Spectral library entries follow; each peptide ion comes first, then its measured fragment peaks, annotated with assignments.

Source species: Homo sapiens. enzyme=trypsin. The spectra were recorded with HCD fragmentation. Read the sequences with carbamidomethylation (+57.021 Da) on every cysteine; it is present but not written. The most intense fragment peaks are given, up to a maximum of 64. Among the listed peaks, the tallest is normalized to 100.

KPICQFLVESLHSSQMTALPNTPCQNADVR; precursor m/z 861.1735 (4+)
	244.165 / 8
	274.187 / 56 y2
	313.150 / 30 internal PNT
	382.208 / 6
	480.221 / 23 y8^2+
	521.738 / 8 y9-H2O^2+
	530.747 / 7 y9^2+
	574.291 / 6 y5
	601.330 / 9
	605.846 / 8
	627.284 / 13 y11-H2O^2+
	627.786 / 14 y11-NH3^2+
	628.279 / 9
	636.293 / 34 y11^2+
	657.331 / 6
	671.824 / 12
	681.370 / 6
	686.252 / 9 internal PCQNAD
	702.348 / 8 y6
	726.893 / 6 b12^2+
	727.397 / 7 b12^2+ M+1
	759.385 / 6 internal PICQFL
	763.406 / 18
	770.409 / 7 b13^2+
	774.390 / 8 b6
	814.416 / 7
	840.468 / 7
	862.948 / 9
	868.938 / 7 b15-H2O^2+
	877.950 / 15 b15^2+
	887.482 / 9 b7
	909.984 / 13
	914.514 / 24
	943.469 / 14 b16^2+
	959.436 / 100 y8
	979.543 / 6
	984.986 / 24 b17-H2O^2+
	986.503 / 12
	993.989 / 12 b17^2+
	997.023 / 7
	1005.523 / 8
	1006.029 / 13
	1016.497 / 6
	1020.505 / 24 b18-H2O^2+
	1029.510 / 42 b18^2+
	1031.499 / 6
	1054.578 / 9
	1055.064 / 7
	1060.482 / 13 y9
	1072.553 / 8
	1077.542 / 9 b19-NH3^2+
	1082.506 / 9
	1086.054 / 37 b19^2+
	1115.597 / 6 b9
	1131.582 / 11
	1153.575 / 6
	1174.522 / 11 y10
	1210.683 / 12
	1230.665 / 6
	1253.555 / 9 y11-H2O
	1254.561 / 13 y11-NH3
	1271.578 / 45 y11
	1315.709 / 7 b11
	1342.638 / 6
Match confidence: high, 99%

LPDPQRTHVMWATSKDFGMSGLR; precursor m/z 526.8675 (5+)
	120.081 / 18 immonium F
	129.103 / 31
	130.066 / 22
	136.076 / 16
	159.092 / 39 immonium W
	175.120 / 19 y1
	185.093 / 25 internal PD-CO
	213.088 / 41 internal PD
	216.135 / 11 internal SK
	235.109 / 16
	249.161 / 22
	329.670 / 15
	345.225 / 39 y3
	360.203 / 16
	402.710 / 14
	404.210 / 100
	416.707 / 35
	425.724 / 13
	432.258 / 100 y4
	452.244 / 14
	459.252 / 21
	460.753 / 28
	464.716 / 11
	466.242 / 45
	473.251 / 36 b8^2+
	483.227 / 15
	505.760 / 17 y9^2+
	508.790 / 14
	522.785 / 37 b9^2+
	531.763 / 24
	542.285 / 73
	549.276 / 17 y10^2+
	554.280 / 17
	563.299 / 23 y5
	573.241 / 40
	577.041 / 30
	577.293 / 28
	588.306 / 21 b10^2+
	591.818 / 22
	599.800 / 42 y11^2+
	620.322 / 76 y6
	625.808 / 11
	626.311 / 18 y12-H2O^2+
	630.061 / 42
	630.312 / 49
	635.319 / 40 y12^2+
	647.337 / 11
	660.324 / 12
	686.327 / 34
	719.392 / 14
	728.357 / 50 y13^2+
	763.376 / 11
	767.389 / 48 y7
	769.053 / 49 y20^3+
	793.880 / 22 y14^2+
	800.369 / 16
	807.412 / 67
	807.726 / 11
	832.405 / 11
	882.416 / 60 y8
	928.431 / 22
	1010.503 / 12 y9
	1097.541 / 15 y10
	1198.594 / 12 y11
Match confidence: high, 99%

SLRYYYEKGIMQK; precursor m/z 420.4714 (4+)
	119.049 / 9
	120.081 / 12
	129.102 / 67 y1-H2O
	130.086 / 16 y1-NH3
	136.076 / 100 immonium Y
	143.118 / 8
	147.113 / 20 y1
	149.023 / 10
	173.114 / 4
	173.128 / 61 a2
	175.118 / 4
	181.061 / 4
	201.123 / 4 b2
	217.081 / 10
	240.134 / 21
	246.650 / 5
	253.166 / 8
	257.160 / 10 y2-H2O
	258.144 / 18 y2-NH3
	260.106 / 11 internal MQ
	265.118 / 14 internal YE-CO
	275.172 / 4 y2
	291.170 / 5
	293.113 / 4 internal YE
	299.139 / 5
	328.182 / 78
	337.197 / 9
	352.709 / 4 y6^2+
	357.225 / 35 b3
	360.236 / 10
	382.246 / 5
	406.211 / 18 y3
	408.226 / 12 y7-H2O^2+
	409.708 / 8
	455.241 / 16
	472.285 / 4
	473.316 / 4
	483.236 / 8 internal RYY
	492.292 / 11 a4
	493.585 / 15 y11^3+
	493.921 / 23 y11^3+ M+1
	498.764 / 30 y8^2+
	507.785 / 4
	520.288 / 20 b4
	531.280 / 9 y12^3+
	531.618 / 15 y12^3+ M+1
	537.778 / 4
	556.314 / 5
	559.294 / 4 y5-NH3
	576.318 / 43 y5
	580.305 / 4 y9^2+
	580.796 / 9 b9^2+
	596.318 / 5 internal LRYY
	636.384 / 5
	646.299 / 5 internal RYYY
	655.360 / 8 a5
	683.351 / 13 b5
	704.417 / 24 y6
	747.342 / 4
	775.341 / 14
	776.333 / 7
	783.447 / 4
	833.457 / 7 y7
	888.424 / 14
Match confidence: high, 99%

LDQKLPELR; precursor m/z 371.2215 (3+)
	129.103 / 21
	133.061 / 8
	158.093 / 3 y1-NH3
	173.130 / 4
	175.120 / 15 y1
	183.114 / 7
	197.166 / 4
	201.124 / 10 a2
	216.099 / 2 internal DQ-CO
	222.125 / 3
	226.083 / 1
	227.067 / 4
	227.104 / 4 internal PE
	229.119 / 5 b2
	239.151 / 7
	240.135 / 11
	244.094 / 13 internal DQ
	254.151 / 6
	257.654 / 10 y4^2+
	267.000 / 3
	268.980 / 4
	271.178 / 4 y2-NH3
	278.114 / 1
	285.011 / 47
	285.688 / 8
	288.204 / 50 y2
	299.062 / 3
	325.223 / 3
	335.210 / 3
	337.152 / 5
	352.236 / 2
	353.219 / 8
	354.180 / 1
	355.071 / 61
	355.163 / 5
	357.179 / 3 b3
	378.243 / 5 y6^2+
	392.247 / 3
	399.236 / 2 y3-H2O
	417.247 / 12 y3
	433.268 / 18 y7-H2O^2+
	433.764 / 17 y7-NH3^2+
	442.273 / 3 y7^2+
	447.271 / 2
	447.764 / 4
	450.237 / 1
	456.277 / 11
	467.266 / 6 b4-H2O
	468.253 / 3
	478.283 / 1
	482.271 / 3
	485.275 / 17 b4
	490.788 / 3
	491.280 / 5
	496.291 / 1 y4-H2O
	497.274 / 6 y4-NH3
	499.792 / 65 y8^2+
	504.785 / 1
	514.300 / 100 y4
	598.369 / 3
	624.344 / 1
	627.385 / 40 y5
	711.379 / 10
	755.479 / 18 y6
Match confidence: high, 99%

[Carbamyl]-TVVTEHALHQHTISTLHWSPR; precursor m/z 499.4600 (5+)
	120.081 / 36
	128.107 / 11
	129.102 / 23
	130.086 / 9
	136.076 / 18
	143.118 / 14
	145.061 / 15 b1
	147.113 / 15
	159.091 / 17 immonium W
	171.149 / 24 internal VV-CO
	173.128 / 94 internal VT-CO
	175.119 / 24 y1
	183.112 / 9 internal VT-H2O
	187.144 / 13
	199.108 / 8
	199.144 / 9 internal VV
	199.180 / 9
	201.123 / 25 internal VT
	221.128 / 14
	226.118 / 14 b2-H2O
	249.098 / 10
	251.150 / 10 internal LH
	272.172 / 18 y2
	341.674 / 41 y5^2+
	359.204 / 34 y3
	368.155 / 9 internal TEH
	453.247 / 9
	477.249 / 8
	481.005 / 20
	481.249 / 15
	492.257 / 14 y8^2+
	508.764 / 9
	513.268 / 12
	519.252 / 10
	527.270 / 8 y4-H2O
	528.260 / 9 y4-NH3
	534.023 / 9
	534.274 / 11
	538.526 / 24
	538.778 / 16
	545.283 / 100 y4
	552.277 / 9
	563.294 / 36
	563.544 / 23
	595.320 / 13 y15^3+
	599.321 / 14 y10^2+
	635.334 / 9
	641.001 / 29 y16^3+
	658.847 / 13 y11-H2O^2+
	660.822 / 9
	667.852 / 13 y11^2+
	678.013 / 10
	682.341 / 43 y5
	684.015 / 12 y17^3+
	710.359 / 12
	712.360 / 9 b18^3+
	717.701 / 21 y18^3+
	795.423 / 10 y6
	800.409 / 10 y13^2+
	827.429 / 11
	896.473 / 11 y7
	983.507 / 31 y8
	1096.589 / 14 y9
	1197.636 / 12 y10
Match confidence: high, 99%